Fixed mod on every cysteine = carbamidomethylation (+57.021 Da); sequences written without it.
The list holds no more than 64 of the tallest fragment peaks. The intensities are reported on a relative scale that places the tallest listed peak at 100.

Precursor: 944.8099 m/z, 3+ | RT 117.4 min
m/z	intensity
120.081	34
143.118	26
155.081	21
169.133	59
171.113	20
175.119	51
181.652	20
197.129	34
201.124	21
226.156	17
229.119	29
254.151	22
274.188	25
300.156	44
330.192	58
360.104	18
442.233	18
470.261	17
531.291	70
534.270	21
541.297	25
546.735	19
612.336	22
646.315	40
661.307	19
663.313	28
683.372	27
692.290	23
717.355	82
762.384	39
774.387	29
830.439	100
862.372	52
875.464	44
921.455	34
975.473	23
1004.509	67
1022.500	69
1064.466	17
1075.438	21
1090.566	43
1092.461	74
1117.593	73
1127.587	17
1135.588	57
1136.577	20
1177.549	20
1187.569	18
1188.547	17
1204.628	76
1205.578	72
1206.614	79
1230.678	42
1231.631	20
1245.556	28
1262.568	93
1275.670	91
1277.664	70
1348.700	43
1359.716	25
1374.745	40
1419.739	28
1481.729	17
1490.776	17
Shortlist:
- QGREEFDTELGPVVANFLLADEINR, 0.90
Chemical formula: C124H194N34O42
Precursor mass error: -0.4 ppm
Share of listed intensity explained: 35%
Bond coverage: 11 of 24
Organism: Mycobacterium tuberculosis
Order not shown by the fragments: Q1-D7, T8-E9, L10-G11, P12-V13, N16-L18, E22-N24
Explained peaks:
120.081	34	F immonium
143.118	26	?
155.081	21	?
169.133	59	?
171.113	20	?
175.119	51	y1
181.652	20	?
197.129	34	?
201.124	21	?
226.156	17	?
229.119	29	?
254.151	22	internal-GPV
274.188	25	?
300.156	44	?
330.192	58	?
360.104	18	?
442.233	18	?
470.261	17	?
531.291	70	y4
534.270	21	?
541.297	25	?
546.735	19	b9++
612.336	22	?
646.315	40	y5
661.307	19	?
663.313	28	?
683.372	27	?
692.290	23	?
717.355	82	y6
762.384	39	?
774.387	29	?
830.439	100	y7
862.372	52	b7
875.464	44	?
921.455	34	?
975.473	23	?
1004.509	67	?
1022.500	69	?
1064.466	17	a9
1075.438	21	b9-NH3
1090.566	43	?
1092.461	74	b9
1117.593	73	?
1127.587	17	?
1135.588	57	?
1136.577	20	?
1177.549	20	?
1187.569	18	?
1188.547	17	?
1204.628	76	y10
1205.578	72	?
1206.614	79	?
1230.678	42	?
1231.631	20	?
1245.556	28	?
1262.568	93	b11
1275.670	91	y11
1277.664	70	?
1348.700	43	?
1359.716	25	?
1374.745	40	y12
1419.739	28	?
1481.729	17	?
1490.776	17	?
Likely interfering peptide: DLAVAAAAAITFLNSGGGNR (2+), giving 229.119: b2; 300.156: b3; 470.261: b5; 541.297: b6; 612.336: b7; 661.307: y7; 683.372: b8; 774.387: y8; 921.455: y9; 1022.500: y10; 1135.588: y11; 1277.664: y13; 1348.700: y14; 1419.739: y15; 1490.776: y16

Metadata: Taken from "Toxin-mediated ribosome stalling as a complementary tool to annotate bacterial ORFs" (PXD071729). Sample: Mycobacterium tuberculosis H37Rv. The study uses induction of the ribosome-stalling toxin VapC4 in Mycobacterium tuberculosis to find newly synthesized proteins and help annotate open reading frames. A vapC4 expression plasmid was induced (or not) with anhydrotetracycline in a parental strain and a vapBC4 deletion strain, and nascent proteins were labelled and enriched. Cleavage enzyme: trypsin. Instrument = Orbitrap Eclipse.